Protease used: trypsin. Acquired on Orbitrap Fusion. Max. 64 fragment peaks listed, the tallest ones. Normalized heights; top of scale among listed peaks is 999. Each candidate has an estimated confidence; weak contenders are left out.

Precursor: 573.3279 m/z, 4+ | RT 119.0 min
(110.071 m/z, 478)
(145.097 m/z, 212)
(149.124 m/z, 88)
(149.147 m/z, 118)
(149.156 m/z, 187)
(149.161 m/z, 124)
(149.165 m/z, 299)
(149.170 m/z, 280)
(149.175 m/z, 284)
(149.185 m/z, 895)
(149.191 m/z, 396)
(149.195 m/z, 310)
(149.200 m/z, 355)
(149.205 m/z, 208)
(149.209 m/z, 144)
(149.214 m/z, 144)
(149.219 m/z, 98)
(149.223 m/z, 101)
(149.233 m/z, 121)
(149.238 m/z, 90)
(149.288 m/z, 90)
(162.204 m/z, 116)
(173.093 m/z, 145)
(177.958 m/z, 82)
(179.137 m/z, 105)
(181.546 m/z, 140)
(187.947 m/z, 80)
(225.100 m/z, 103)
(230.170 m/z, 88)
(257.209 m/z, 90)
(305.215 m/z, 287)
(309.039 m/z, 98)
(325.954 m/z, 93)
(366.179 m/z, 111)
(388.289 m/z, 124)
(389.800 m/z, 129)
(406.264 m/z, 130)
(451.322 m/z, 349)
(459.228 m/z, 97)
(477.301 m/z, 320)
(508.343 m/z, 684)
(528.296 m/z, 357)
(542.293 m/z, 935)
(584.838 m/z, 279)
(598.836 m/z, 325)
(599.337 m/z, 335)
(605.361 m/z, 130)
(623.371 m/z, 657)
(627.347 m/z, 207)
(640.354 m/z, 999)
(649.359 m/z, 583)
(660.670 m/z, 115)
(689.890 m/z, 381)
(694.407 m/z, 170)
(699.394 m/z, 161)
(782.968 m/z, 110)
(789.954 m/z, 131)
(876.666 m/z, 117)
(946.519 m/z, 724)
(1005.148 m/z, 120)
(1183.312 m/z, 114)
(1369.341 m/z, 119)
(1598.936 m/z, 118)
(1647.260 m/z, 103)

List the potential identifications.
[+304.2071]-TAPGSLDHITVVTADGK[+304.2071] 0.99

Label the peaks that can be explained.
y1 451.322 | y2 508.343 | y3 623.371 | y4 694.407 | b1 406.264 | b2 477.301 | b7 946.519 | b8^2 542.293 | b9^2 598.836 | b10^2 649.359 | y3-H2O 605.361 | b10-H2O^2 640.354 | b11-H2O^2 689.890 | b13-H2O^2 789.954 | internal TA-CO 145.097 | internal TA 173.093 | internal LDH 366.179 | imm H 110.071 | intact tag 305.215 | b9^2 13C 599.337